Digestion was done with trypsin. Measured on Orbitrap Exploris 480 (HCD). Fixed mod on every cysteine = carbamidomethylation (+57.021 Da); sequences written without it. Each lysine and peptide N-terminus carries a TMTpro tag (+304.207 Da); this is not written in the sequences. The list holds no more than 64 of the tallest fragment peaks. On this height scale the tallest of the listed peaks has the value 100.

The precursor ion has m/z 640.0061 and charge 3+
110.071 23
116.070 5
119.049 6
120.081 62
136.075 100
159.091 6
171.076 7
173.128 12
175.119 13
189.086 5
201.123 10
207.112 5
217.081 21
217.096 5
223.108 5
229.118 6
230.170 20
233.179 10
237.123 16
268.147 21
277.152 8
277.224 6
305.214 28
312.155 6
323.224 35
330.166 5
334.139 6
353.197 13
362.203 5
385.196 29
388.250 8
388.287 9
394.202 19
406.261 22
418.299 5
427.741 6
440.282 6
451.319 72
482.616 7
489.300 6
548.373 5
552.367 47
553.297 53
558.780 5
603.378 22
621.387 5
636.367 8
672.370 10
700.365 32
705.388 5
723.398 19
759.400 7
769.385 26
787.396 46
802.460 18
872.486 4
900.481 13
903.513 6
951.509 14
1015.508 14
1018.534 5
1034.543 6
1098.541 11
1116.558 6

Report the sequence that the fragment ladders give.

The precursor sits at m/z 640.0061 with charge 3+, so the neutral mass is 1916.996 Da.

The y series goes from the C-terminus, and its starting value is water plus a proton (19.018):
y1 451.319: +432.301 = K(+304.21)
y2 552.367: +101.048 = T
y4 802.460: +250.093 = a gap that may be S + Y (this step gives no order)
y5 903.513: +101.053 = T
y6 1018.534: +115.021 = D
End of the y ladder to MH+: 899.47 = residues not identified by this step

b series, N-terminal residue first, counted from a proton (1.007):
b1 406.261: +405.254 = T with the terminal +304.21
b2 553.297: +147.036 = M(+15.99)
b3 700.365: +147.068 = F
b4 787.396: +87.031 = S
b5 900.481: +113.085 = L/I
b6 1015.508: +115.027 = D
b7 1116.558: +101.050 = T

Sequence with mass gaps: TM(ox)FSLDT(250.093 Da)TK. L stands for leucine or isoleucine, which have the same mass.

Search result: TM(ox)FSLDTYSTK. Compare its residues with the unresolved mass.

250.093: YS, 250.095 by calculation
The whole peptide comes to 1917.005 Da, against 1916.996 measured.

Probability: 99%
Ions assigned:
120.081 Imm-F
136.075 Imm-Y
171.076 int. ST-H2O
173.128 int. SL-CO
189.086 int. ST
201.123 int. SL
217.081 int. DT
229.118 int. LD
305.214 intact tag
312.155 int. LDT-H2O
330.166 int. LDT
406.261 b1
451.319 y1
489.300 b2-CH4SO
552.367 y2
553.297 b2
621.387 y3-H2O
636.367 b3-CH4SO
672.370 a3
700.365 b3
723.398 b4-CH4SO
759.400 a4
769.385 b4-H2O
787.396 b4
802.460 y4
872.486 a5
900.481 b5
903.513 y5
951.509 b6-CH4SO
1015.508 b6
1018.534 y6
1098.541 b7-H2O
1116.558 b7